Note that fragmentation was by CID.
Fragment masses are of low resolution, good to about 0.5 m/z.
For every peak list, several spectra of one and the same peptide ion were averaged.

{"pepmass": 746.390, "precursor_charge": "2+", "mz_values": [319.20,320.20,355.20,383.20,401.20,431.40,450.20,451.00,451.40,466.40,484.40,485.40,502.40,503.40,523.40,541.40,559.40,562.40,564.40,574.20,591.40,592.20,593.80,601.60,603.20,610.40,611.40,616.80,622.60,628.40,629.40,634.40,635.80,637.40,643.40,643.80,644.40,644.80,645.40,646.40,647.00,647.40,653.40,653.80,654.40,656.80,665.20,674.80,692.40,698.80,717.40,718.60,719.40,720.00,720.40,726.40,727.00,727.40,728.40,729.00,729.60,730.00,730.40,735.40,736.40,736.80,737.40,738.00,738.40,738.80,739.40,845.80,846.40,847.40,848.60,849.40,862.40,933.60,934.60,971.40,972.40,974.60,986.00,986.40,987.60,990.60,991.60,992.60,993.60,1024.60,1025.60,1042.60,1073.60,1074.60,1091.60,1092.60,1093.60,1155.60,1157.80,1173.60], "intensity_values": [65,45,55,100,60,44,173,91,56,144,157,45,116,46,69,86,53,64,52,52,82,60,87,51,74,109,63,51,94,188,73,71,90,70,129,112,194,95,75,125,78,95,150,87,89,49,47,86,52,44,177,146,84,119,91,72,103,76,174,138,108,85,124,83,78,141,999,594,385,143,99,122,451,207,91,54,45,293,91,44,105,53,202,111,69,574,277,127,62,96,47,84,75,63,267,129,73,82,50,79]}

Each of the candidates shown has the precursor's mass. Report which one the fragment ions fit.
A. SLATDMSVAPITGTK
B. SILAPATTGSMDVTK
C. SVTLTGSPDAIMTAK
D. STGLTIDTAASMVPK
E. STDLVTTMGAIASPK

Answer: C

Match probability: 99%
Interpreted peaks: y3 319.20; b4-H2O 383.20; b4 401.20; y4 450.20; b5-H2O 484.40; b5-H2O M+1 485.40; b5 502.40; b5 M+1 503.40; b6-H2O 541.40; b6 559.40; b7-H2O 628.40; b7-H2O M+1 629.40; y6 634.40; b7 646.40; y13++ 653.40; parent-H2O++ 737.40; y8 846.40; y8 M+1 847.40; y9 933.60; y9 M+1 934.60; y10 990.60; y10 M+1 991.60; b11-H2O 1024.60; b11-H2O M+1 1025.60; b11 1042.60; y11-H2O 1073.60; y11 1091.60; y11 M+1 1092.60; b12-H2O 1155.60; b12 1173.60